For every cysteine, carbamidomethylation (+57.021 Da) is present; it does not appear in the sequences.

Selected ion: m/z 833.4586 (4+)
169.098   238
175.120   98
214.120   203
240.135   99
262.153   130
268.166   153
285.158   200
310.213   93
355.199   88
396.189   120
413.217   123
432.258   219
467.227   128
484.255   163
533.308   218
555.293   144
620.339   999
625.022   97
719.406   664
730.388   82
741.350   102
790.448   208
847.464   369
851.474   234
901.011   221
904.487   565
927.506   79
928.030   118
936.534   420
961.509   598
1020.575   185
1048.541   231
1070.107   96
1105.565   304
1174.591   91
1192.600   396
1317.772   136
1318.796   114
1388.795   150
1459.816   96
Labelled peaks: {"y1": 175.120, "y2": 262.153, "y4": 432.258, "y5": 533.308, "y6": 620.339, "y7": 719.406, "y8": 790.448, "y9": 847.464, "y10": 904.487, "y11": 961.509, "y12": 1048.541, "y13": 1105.565, "y14": 1192.600, "y17(2+)": 730.388, "y34(2+)": 1459.816, "b3": 214.120, "b4": 285.158, "b5": 413.217, "b6": 484.255, "b7": 555.293, "b20(2+)": 851.474, "b21(2+)": 901.011, "b22(2+)": 936.534, "b24(2+)": 1020.575, "b25(2+)": 1070.107, "y14-H2O": 1174.591, "b5-NH3": 396.189, "b6-NH3": 467.227, "b22-NH3(2+)": 928.030, "int AP": 169.098, "int APA": 240.135, "int VAP": 268.166, "int PVL": 310.213, "int PAVS": 355.199}
Candidate: GGVAQAAGSGGLGGPVRPVLVAPAVSGSGGGAVSTGLSR - very high
Modified residues: none | Calculated mass: 3329.7804 Da | Source protein: E3 ubiquitin-protein ligase COP1 (COP1, Q8NHY2) | Precursor neutral mass: 3329.805 Da | Order taken from the database: G1-V3, G8-L20, P23-A24, G36-L37

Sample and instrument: Sample species: Homo sapiens. Note that fragmentation was by HCD.